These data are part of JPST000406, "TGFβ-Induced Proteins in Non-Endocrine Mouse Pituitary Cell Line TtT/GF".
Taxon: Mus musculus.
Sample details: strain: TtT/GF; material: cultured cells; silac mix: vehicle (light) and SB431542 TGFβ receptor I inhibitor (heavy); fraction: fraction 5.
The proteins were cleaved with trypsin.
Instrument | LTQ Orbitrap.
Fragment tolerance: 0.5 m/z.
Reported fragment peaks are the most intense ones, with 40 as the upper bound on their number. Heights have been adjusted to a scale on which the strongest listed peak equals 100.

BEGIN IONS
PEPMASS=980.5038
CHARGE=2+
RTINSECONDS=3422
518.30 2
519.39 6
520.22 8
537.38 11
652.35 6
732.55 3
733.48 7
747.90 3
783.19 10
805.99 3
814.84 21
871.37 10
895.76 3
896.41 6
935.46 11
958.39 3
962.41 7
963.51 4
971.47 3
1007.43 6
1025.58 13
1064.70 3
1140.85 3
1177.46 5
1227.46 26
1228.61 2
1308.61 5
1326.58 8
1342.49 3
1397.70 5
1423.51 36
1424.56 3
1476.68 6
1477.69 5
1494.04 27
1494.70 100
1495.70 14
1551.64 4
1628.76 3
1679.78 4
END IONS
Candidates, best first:
  SMIK[+6.0201]PAVSDEIMDQQQK[+6.0201] 0.99
Modifications: a heavy SILAC label on K4 and a heavy SILAC label on K17; Chemical formula: C69[13C]12H138N22O29S2; Theoretical neutral mass: 1958.9844 Da; Mass error: +4.4 ppm; Share of listed intensity explained: 84%; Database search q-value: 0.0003; Protein match: Advillin (Avil, O88398); Species: Mus musculus
Fragment annotation:
m/z 537.38: y_4
m/z 652.35: y_5
m/z 783.19: y_6
m/z 896.41: y_7
m/z 1025.58: y_8
m/z 1227.46: y_10
m/z 1326.58: y_11
m/z 1397.70: y_12
m/z 1494.70: y_13
m/z 747.90: y_13^2
m/z 1628.76: y_14
m/z 814.84: y_14^2
m/z 871.37: y_15^2
m/z 733.48: b_7
m/z 935.46: b_9
m/z 1064.70: b_10
m/z 1177.46: b_11
m/z 1423.51: b_13
m/z 1551.64: b_14
m/z 1679.78: b_15
m/z 519.39: y_4-H2O
m/z 520.22: y_4-NH3
m/z 1007.43: y_8-H2O
m/z 1476.68: y_13-H2O
m/z 805.99: y_14-H2O^2
m/z 971.47: prec-H2O^2
m/z 1228.61: y_10 isotope
m/z 1424.56: b_13 isotope
m/z 1495.70: y_13 isotope